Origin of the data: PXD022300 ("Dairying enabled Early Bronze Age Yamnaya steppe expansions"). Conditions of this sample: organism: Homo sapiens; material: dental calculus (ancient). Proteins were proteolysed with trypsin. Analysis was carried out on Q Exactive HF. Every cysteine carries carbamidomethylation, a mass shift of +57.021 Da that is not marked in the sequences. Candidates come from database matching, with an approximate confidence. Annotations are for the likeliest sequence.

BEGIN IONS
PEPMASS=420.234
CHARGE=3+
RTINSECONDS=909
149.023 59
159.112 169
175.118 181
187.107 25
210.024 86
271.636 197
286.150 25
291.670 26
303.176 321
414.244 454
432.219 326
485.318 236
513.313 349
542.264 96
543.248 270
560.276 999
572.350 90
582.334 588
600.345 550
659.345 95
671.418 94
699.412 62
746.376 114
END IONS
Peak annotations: y1 +R at 175.118, y2 +Q at 303.176, y3 +E at 432.219, y4 +Q at 560.276, y5 +V at 659.345, y6 +S at 746.376, b4 at 414.244, b5 +V at 513.313, b6 +S at 600.345, b7 +V at 699.412, y2-NH3 at 286.150, y4-H2O at 542.264, y4-NH3 at 543.248, y4-H2O++ at 271.636, b6-H2O at 582.334, b6-H2O++ at 291.670, a5 at 485.318, a6 at 572.350, a7 at 671.418, internal-VS-CO at 159.112, internal-VS at 187.107
Peptide: RVTGVSVQEQR
Estimated confidence: almost certain, 99%
Calculated mass: 1257.6789 Da; Explained intensity: 97%; Neutral mass: 1257.680 Da; Residues whose order the peaks leave open: R1-G4